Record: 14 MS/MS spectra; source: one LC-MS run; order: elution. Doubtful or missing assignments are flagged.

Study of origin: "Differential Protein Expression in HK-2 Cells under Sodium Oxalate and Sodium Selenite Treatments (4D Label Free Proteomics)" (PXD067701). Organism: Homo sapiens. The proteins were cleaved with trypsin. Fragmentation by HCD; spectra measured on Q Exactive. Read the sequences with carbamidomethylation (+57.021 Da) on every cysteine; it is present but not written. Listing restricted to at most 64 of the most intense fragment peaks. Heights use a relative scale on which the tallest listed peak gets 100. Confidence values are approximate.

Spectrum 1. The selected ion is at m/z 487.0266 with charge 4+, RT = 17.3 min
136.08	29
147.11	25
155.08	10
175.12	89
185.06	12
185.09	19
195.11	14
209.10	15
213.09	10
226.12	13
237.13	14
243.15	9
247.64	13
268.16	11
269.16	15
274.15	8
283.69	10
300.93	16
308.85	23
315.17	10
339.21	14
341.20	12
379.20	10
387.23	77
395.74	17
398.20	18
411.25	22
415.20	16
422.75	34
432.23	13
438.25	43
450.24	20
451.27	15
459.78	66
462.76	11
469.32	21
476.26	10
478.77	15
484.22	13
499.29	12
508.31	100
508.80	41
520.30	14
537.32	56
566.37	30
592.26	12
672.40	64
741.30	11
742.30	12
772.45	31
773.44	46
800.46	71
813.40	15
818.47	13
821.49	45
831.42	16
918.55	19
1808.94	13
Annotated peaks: 508.31 y10++, 459.78 y9++, 821.49 y8, 566.37 y5, 136.08 immonium Y, 147.11 y1, 411.25 y8++, 469.32 y4, 450.24 int PPPSA, 918.55 y9, 415.20 int PGPY, 831.42 b8, 813.40 b8-H2O, 339.21 y10+++, 247.64 b5++, 226.12 b2-NH3, 499.29 y10-H2O++, 476.26 b5-H2O, 283.69 y5++, 243.15 b2
Plausible peptides: {"NKPGPYSSVPPPSAPPPKK": "strong, 90%"}
PTMs: none | Theoretical neutral mass: 1944.0469 Da

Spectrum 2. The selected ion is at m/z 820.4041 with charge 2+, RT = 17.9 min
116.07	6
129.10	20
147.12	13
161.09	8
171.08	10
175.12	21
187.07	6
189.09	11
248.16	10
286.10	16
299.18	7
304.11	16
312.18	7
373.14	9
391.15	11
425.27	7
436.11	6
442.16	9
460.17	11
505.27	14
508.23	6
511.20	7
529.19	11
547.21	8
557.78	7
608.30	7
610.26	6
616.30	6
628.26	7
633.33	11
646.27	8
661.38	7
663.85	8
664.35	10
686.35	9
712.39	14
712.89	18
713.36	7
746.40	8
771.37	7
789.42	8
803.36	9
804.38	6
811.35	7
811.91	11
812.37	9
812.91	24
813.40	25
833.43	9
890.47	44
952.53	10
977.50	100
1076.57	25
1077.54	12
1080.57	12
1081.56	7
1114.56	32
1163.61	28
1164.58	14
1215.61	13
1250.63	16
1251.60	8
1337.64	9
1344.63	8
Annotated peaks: 175.12 y1, 1080.57 y8, 952.53 y7, 312.18 y2, 425.27 y3
Plausible peptides: {"GNECVQYQHVLHR": "strong, 90%"}
PTMs: only the fixed ones | Theoretical neutral mass: 1638.7685 Da

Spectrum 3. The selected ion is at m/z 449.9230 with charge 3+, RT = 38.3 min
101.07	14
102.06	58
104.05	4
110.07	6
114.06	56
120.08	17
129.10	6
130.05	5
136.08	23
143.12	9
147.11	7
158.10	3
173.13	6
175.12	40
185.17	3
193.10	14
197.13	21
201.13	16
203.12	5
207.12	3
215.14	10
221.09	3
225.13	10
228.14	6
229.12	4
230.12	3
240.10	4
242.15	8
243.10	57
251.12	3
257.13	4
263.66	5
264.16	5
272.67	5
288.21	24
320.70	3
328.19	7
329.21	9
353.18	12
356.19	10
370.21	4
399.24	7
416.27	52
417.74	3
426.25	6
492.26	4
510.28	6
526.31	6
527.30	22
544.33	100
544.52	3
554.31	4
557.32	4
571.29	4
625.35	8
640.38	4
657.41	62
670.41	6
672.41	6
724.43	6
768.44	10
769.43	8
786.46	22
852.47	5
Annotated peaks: 102.06 immonium E, 175.12 y1, 101.07 immonium Q, 143.12 a2, 625.35 y6, 426.25 y4, 554.31 y5, 158.10 y1-NH3
Plausible peptides: {"GLPGEVLGAQPGPR": "moderate, 65%"}

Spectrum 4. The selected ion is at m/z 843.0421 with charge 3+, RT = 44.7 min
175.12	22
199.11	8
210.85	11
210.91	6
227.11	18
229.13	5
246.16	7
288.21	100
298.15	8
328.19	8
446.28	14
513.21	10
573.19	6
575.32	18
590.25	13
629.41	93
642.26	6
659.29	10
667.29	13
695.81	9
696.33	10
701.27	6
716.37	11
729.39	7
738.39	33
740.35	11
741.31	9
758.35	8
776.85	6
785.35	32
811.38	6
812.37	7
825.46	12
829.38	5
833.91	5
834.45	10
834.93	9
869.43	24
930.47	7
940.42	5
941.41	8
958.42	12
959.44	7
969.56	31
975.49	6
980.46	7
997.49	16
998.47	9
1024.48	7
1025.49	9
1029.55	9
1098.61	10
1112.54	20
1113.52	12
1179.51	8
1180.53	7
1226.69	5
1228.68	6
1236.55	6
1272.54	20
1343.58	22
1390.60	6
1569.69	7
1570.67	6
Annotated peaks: 738.39 y6, 785.35 y13++, 869.43 y7, 175.12 y1, 1343.58 y11, 1272.54 y10, 575.32 y5, 997.49 y8, 446.28 y4, 958.42 b9, 513.21 b5-H2O, 741.31 b7-NH3, 941.41 b9-NH3, 758.35 b7, 980.46 y8-NH3, 1569.69 y13, 246.16 y2, 811.38 b8-H2O, 829.38 b8, 940.42 b9-H2O
Plausible peptides: {"EGENTQVAEPEACDQMYESLAR": "strong, 90%"}
PTMs: only the fixed ones | Theoretical neutral mass: 2526.0639 Da

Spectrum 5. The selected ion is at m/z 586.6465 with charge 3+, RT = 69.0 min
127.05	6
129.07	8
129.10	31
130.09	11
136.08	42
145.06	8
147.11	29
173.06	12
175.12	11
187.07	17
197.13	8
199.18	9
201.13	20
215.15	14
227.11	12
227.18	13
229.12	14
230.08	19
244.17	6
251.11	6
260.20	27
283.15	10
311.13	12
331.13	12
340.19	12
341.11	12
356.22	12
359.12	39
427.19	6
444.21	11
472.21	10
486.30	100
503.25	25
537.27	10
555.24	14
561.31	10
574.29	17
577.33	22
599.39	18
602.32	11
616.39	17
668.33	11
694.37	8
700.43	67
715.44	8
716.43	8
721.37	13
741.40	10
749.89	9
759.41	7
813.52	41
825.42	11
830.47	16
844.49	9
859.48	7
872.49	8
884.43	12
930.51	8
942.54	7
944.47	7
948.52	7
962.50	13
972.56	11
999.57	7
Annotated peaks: 136.08 immonium Y, 129.10 y1-H2O, 147.11 y1, 260.20 y2, 962.50 y7, 825.42 y6, 668.33 b12++, 130.09 y1-NH3, 602.32 y9++, 537.27 b6-H2O, 749.89 y12-NH3++, 694.37 y11++, 944.47 y7-H2O
Plausible peptides: {"GGQQALLQHWSEYIK": "strong, 90%"}
PTMs: none | Theoretical neutral mass: 1756.8897 Da

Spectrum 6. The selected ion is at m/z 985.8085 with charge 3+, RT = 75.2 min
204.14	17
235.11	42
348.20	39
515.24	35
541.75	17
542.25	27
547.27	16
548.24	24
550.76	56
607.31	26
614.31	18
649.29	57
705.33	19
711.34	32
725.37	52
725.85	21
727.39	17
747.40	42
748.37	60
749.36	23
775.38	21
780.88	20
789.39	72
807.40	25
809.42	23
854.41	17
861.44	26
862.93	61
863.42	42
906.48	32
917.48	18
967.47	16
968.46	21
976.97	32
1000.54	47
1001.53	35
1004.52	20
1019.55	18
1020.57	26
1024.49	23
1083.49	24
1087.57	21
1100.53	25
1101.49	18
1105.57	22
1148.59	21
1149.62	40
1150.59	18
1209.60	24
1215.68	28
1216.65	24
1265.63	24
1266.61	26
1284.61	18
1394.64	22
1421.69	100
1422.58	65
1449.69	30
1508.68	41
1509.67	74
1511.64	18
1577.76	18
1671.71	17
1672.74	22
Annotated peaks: 1421.69 y14, 748.37 y8, 649.29 y7, 550.76 b10++, 1508.68 y15, 348.20 int LAY, 515.24 b9++, 711.34 y14++, 542.25 b10-NH3++, 1266.61 b12-H2O, 861.44 y9, 807.40 b15-H2O++, 548.24 y6, 1209.60 y12, 1083.49 b10-NH3, 1024.49 y10, 1284.61 b12, 204.14 y2, 541.75 b10-H2O++
Plausible peptides: {"QQGHFNSMVALAYSPDGQYIVTGGDDGK": "strong, 90%"}
PTMs: none | Theoretical neutral mass: 2954.3505 Da

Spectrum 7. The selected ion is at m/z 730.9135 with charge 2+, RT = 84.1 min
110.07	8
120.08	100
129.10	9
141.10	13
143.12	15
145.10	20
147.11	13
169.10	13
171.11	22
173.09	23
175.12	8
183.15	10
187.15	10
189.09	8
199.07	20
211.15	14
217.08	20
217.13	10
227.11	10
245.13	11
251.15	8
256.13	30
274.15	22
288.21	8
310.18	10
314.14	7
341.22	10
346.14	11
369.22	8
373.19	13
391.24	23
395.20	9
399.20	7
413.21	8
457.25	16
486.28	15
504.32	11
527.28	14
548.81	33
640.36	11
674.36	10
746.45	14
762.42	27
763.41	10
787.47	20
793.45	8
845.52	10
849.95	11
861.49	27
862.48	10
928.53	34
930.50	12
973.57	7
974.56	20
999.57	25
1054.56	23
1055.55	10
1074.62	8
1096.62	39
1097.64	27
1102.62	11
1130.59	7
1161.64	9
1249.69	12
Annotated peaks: 120.08 immonium F, 391.24 y3, 171.11 b2, 143.12 a2, 746.45 y6, 147.11 y1, 504.32 y4, 341.22 int QVL, 845.52 y7, 1161.64 y10, 129.10 y1-H2O, 1074.62 y9, 973.57 y8
Plausible peptides: {"VAESTQVLELPFK": "very strong, 99%"}
PTMs: none | Theoretical neutral mass: 1459.7922 Da

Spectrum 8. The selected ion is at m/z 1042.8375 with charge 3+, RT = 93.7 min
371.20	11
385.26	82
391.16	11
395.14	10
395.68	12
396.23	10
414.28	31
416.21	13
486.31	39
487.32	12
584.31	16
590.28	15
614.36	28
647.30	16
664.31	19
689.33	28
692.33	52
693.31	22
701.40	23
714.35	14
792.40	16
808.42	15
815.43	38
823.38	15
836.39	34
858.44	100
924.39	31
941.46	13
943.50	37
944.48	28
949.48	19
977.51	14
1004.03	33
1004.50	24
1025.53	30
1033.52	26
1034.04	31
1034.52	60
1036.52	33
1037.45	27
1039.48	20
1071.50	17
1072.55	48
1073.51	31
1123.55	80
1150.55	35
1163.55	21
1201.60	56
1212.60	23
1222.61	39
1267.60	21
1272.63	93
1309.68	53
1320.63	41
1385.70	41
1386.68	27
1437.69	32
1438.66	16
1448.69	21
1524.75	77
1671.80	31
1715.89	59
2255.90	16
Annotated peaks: 1272.63 y11, 385.26 y3, 1201.60 y10, 1072.55 y9, 1385.70 y12, 486.31 y4, 815.43 y7, 943.50 y8, 1437.69 y26-H2O++, 614.36 y5, 701.40 y6, 1039.48 b9, 590.28 int PSYLE, 395.14 b3
Plausible peptides: {"YACSPLPSYLEGSGCVIAEEQNSQTPLR": "strong, 90%"}
PTMs: only the fixed ones | Theoretical neutral mass: 3125.4434 Da

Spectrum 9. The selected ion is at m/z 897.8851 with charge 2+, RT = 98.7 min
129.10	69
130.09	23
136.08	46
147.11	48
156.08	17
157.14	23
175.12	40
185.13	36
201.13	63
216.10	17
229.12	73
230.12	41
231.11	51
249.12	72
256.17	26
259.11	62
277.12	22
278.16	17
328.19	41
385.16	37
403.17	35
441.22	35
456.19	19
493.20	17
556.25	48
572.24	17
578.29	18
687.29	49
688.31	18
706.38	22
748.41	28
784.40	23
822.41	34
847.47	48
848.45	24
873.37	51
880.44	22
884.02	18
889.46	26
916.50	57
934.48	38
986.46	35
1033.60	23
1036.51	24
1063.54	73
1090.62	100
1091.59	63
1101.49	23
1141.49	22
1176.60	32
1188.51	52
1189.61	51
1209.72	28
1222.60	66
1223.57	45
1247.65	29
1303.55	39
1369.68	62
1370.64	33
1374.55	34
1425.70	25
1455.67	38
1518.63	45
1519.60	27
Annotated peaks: 249.12 a2, 129.10 y1-H2O, 259.11 b2-H2O, 1188.51 y9, 873.37 y6, 687.29 y5, 556.25 y4, 147.11 y1, 136.08 immonium Y, 1518.63 y13, 1303.55 y10, 403.17 b4-H2O, 986.46 y7, 441.22 y3, 1374.55 y11, 130.09 y1-NH3, 1101.49 y8, 277.12 b2, 216.10 int GSA, 278.16 y2
Plausible peptides: {"EFGSADSDLWMDYMK": "very strong, 99%"}
PTMs: none | Theoretical neutral mass: 1793.7277 Da

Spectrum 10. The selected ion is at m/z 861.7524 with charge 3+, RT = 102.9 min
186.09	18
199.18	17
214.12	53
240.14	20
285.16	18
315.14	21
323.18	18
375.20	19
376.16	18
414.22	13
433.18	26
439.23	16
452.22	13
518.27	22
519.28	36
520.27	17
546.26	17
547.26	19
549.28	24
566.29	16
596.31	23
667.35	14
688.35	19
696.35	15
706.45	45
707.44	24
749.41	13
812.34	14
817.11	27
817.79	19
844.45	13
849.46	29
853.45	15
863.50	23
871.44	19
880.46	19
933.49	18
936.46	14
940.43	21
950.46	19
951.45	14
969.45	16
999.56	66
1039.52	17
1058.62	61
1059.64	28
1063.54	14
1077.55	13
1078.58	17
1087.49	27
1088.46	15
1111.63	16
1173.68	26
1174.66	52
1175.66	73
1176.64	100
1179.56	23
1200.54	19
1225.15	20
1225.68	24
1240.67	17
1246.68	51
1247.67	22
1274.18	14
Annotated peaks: 1246.68 b11, 933.49 b8, 812.34 y6, 667.35 b12++
Plausible peptides: {"ALPLCLHQIAESYFQEEDYEK": "weak, 60%"}

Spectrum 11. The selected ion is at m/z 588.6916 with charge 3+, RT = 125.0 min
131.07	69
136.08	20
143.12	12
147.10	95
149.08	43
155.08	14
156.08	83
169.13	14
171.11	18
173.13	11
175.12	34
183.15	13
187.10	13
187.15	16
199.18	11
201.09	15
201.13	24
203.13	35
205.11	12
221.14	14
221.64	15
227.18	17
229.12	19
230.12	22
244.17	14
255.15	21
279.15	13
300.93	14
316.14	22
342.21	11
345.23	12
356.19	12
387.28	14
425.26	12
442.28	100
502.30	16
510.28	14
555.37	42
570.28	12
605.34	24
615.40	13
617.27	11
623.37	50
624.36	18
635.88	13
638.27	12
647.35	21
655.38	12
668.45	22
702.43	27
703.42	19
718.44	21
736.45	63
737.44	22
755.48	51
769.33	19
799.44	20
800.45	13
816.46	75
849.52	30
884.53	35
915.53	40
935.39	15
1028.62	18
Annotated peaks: 816.46 y7, 736.45 b7, 623.37 b12-NH3++, 915.53 y8, 175.12 y1, 849.52 b8, 702.43 y6, 605.34 b6-H2O, 718.44 b7-H2O, 799.44 y7-NH3, 1028.62 y9, 502.30 y4, 510.28 b5, 387.28 y3, 615.40 y5, 425.26 b8++, 205.11 b4++
Plausible peptides: {"HLTGTLILVNSLDVLR": "strong, 90%"}
PTMs: none | Theoretical neutral mass: 1763.0305 Da
Likely co-fragmented peptide: TQYSSAMLESLLPGIR (3+), giving 230.12 b2, 442.28 y4, 555.37 y5, 668.45 y6, 755.48 y7, 769.33 b7, 884.53 y8

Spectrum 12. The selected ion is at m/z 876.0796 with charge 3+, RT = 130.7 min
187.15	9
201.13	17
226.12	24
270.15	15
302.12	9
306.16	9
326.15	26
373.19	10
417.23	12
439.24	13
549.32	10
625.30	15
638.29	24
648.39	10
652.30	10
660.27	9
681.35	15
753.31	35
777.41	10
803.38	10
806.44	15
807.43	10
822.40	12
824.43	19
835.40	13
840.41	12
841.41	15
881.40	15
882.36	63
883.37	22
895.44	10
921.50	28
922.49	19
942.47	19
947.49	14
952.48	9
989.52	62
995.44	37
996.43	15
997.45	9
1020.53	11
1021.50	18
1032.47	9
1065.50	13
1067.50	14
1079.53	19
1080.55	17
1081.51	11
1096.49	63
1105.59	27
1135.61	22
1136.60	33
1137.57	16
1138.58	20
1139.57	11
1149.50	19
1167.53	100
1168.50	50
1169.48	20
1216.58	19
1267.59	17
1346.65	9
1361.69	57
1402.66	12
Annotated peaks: 1167.53 y10, 1096.49 y9, 882.36 y7, 995.44 y8, 753.31 y6, 326.15 int PNN, 638.29 y5, 1149.50 y10-H2O, 201.13 b2, 270.15 b3-H2O, 835.40 b7, 439.24 int PNNI, 417.23 b4-H2O, 803.38 y14++, 306.16 y2
Plausible peptides: {"SLSFWDVGEPNNIATLEDCATMR": "strong, 90%"}
PTMs: only the fixed ones | Theoretical neutral mass: 2625.1839 Da

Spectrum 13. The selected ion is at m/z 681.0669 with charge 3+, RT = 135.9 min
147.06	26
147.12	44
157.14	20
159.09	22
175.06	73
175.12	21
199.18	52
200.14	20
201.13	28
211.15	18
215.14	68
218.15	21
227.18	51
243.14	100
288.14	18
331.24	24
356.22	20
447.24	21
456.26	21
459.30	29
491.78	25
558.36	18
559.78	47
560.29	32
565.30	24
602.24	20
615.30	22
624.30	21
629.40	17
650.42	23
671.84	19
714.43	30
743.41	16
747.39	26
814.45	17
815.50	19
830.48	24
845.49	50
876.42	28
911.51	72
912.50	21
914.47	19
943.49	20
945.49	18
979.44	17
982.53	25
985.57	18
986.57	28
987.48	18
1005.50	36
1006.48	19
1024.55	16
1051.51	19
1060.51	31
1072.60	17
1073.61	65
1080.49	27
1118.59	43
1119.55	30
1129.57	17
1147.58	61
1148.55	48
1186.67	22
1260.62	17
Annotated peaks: 1147.58 y11, 199.18 a2, 227.18 b2, 1060.51 y10, 459.30 y4, 201.13 y2-NH3, 830.48 y8, 650.42 b7-H2O, 218.15 y2, 945.49 y9, 558.36 y5, 1260.62 y12, 1129.57 y11-H2O, 629.40 y6
Plausible peptides: {"LLVALGTLISDDSNAVQLAK": "very strong, 99%"}
PTMs: none | Theoretical neutral mass: 2040.1467 Da

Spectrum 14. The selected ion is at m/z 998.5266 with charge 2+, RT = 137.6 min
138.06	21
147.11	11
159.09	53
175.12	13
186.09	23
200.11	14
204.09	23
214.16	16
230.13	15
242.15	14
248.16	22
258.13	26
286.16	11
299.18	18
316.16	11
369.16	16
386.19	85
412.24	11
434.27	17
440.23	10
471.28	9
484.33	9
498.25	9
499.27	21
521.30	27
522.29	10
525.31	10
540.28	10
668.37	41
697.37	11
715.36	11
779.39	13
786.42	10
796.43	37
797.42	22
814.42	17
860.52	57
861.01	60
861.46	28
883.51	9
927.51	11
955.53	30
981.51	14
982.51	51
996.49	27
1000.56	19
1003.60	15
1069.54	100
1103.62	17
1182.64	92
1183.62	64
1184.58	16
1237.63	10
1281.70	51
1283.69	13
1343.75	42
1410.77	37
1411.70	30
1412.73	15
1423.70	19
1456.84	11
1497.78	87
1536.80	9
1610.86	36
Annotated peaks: 1069.54 y9, 1182.64 y10, 1497.78 y13, 386.19 b3, 159.09 immonium W, 982.51 y8, 1281.70 y11, 668.37 y6, 796.43 y7, 1610.86 y14, 861.46 y15-NH3++, 521.30 y5, 258.13 b2, 797.42 y14-NH3++, 248.16 y2, 499.27 b4, 814.42 b7, 214.16 int QL-CO, 369.16 b3-NH3, 242.15 int QL, 200.11 int AQ, 927.51 b8, 147.11 y1, 697.37 y12-NH3++, 316.16 int SEV, 786.42 a7, 471.28 a4
Plausible peptides: {"WAQLSEVLSWQFSSVTK": "very strong, 99%"}
PTMs: none | Theoretical neutral mass: 1995.0102 Da